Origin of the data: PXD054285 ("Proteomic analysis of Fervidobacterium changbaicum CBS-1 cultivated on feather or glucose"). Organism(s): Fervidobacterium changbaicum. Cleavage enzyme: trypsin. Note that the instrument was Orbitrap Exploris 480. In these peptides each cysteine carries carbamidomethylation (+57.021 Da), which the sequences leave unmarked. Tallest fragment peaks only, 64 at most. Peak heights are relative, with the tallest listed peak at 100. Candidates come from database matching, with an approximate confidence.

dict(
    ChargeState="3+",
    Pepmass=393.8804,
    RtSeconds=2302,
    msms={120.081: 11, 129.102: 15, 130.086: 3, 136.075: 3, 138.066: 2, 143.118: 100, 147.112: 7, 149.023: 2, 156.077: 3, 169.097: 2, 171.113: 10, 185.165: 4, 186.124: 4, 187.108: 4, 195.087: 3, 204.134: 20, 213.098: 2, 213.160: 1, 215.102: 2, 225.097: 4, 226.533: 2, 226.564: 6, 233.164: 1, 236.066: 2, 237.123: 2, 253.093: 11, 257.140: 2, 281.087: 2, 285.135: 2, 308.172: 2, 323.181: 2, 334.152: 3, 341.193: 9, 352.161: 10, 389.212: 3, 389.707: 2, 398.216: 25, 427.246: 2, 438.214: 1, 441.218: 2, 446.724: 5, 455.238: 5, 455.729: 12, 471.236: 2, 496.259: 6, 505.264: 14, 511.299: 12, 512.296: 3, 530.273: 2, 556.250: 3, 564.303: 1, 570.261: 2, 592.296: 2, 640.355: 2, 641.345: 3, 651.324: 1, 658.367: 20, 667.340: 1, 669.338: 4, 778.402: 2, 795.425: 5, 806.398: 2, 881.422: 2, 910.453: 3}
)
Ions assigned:
a2: 143.118
y7++: 398.216
y6: 658.367
y2: 204.134
y1-H2O: 129.102
y9++: 505.264
y8++: 455.729
y5: 511.299
internal DH: 253.093
imm(F): 120.081
internal VDH: 352.161
b2: 171.113
y3: 341.193
y1: 147.112
y9-H2O++: 496.259
internal HFGL: 455.238
y8-H2O++: 446.724
y7: 795.425
y2-NH3: 187.108
y2-H2O: 186.124
b6: 669.338
internal IV-CO: 185.165
internal DH-CO: 225.097
y8: 910.453
internal HG: 195.087
y1-NH3: 130.086
y6-NH3: 641.345
y7-NH3++: 389.707
internal VD: 215.102
internal GLH: 308.172
internal HF-CO: 257.140
internal HF: 285.135
y3-H2O: 323.181
y7-NH3: 778.402
internal IV: 213.160
b6-H2O: 651.324
Top candidate: GIVDHFGLHGK, 99%
Modified residues: none
Monoisotopic mass: 1178.6196 Da
Precursor error: -0.2 ppm
Protein: 8-amino-7-ketopelargonate synthase (CBS1_05690, A0ABX5QS44)
Position in protein: 223-233
Measured neutral mass: 1178.619 Da
Stretches of unproven order: G1-I2, G7-L8